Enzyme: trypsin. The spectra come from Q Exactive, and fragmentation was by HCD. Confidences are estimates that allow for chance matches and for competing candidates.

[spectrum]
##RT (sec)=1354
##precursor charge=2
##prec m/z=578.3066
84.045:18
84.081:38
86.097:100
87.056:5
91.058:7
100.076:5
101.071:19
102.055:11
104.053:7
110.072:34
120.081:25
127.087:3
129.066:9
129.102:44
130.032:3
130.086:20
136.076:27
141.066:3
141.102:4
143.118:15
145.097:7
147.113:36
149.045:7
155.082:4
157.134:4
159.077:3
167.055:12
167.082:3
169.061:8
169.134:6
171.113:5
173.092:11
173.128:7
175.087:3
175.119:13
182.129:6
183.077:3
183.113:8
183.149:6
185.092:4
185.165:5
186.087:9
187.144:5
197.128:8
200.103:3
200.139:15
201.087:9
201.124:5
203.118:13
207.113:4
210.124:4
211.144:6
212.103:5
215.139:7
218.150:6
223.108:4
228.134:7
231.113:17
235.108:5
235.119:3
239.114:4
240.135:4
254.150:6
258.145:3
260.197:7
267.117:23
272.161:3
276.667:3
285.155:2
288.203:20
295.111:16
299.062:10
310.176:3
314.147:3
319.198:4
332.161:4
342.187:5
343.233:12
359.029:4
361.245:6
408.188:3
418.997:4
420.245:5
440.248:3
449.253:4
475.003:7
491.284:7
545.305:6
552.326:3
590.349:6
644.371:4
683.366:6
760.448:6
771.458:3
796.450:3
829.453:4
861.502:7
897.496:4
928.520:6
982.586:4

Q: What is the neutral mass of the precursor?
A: Taking the proton mass 1.00728 off the m/z and then multiplying by 2 gives 1154.599 Da.

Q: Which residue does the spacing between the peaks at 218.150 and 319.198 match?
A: The peaks are 101.048 apart, matching threonine (T) with residue mass 101.048.

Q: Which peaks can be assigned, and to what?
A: 84.08 (immonium K-NH3), 86.10 (immonium L/I), 104.05 (immonium M), 120.08 (immonium F), 129.10 (y1-H2O), 130.09 (y1-NH3), 147.11 (y1), 200.14 (y2-H2O), 201.12 (y2-NH3), 218.15 (y2), 231.11 (b2-CH4SO), 254.15 (internal TGI-H2O), 267.12 (a2), 272.16 (internal TGI), 295.11 (b2), 319.20 (y3), 332.16 (b3-CH4SO), 420.25 (y4), 491.28 (y5), 590.35 (y6), 760.45 (y8), 861.50 (y9)

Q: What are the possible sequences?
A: M[Oxidation]FTGIVATTAK, 0.99

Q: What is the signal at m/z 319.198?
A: m/z 319.198 is identified as y3, representing the last 3 residues (TAK), charge 1+.

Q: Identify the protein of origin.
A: Riboflavin synthase (ribE, B6EKI2), residues 1 to 11.

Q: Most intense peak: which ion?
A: Peak m/z 86.097 -> immonium L/I: the immonium ion of leucine or isoleucine.

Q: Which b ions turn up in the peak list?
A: b2.